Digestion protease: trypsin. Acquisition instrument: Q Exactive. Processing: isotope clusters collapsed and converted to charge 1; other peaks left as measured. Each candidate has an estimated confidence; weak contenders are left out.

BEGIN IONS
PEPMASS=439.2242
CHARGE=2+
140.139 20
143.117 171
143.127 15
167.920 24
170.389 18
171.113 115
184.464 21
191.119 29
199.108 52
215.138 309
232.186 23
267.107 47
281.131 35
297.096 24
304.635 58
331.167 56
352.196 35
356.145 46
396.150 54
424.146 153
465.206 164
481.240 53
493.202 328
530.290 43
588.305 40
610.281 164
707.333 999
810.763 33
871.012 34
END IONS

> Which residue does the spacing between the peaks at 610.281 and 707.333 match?
The observed gap, 97.052, agrees with the residue mass of proline (P), 97.053.

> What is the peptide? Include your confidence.
VAPEEHPV, 99%

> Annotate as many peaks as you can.
- y2, 215.138
- y3, 352.196
- y4, 481.240
- y5, 610.281
- y6, 707.333
- b2, 171.113
- a2, 143.117
- int. EH, 267.107
- int. PEE, 356.145
- int. EEH, 396.150
- int. PEEH, 493.202

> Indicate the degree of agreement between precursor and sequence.
Using the theoretical m/z of 439.2243, one obtains an error of -0.3 ppm.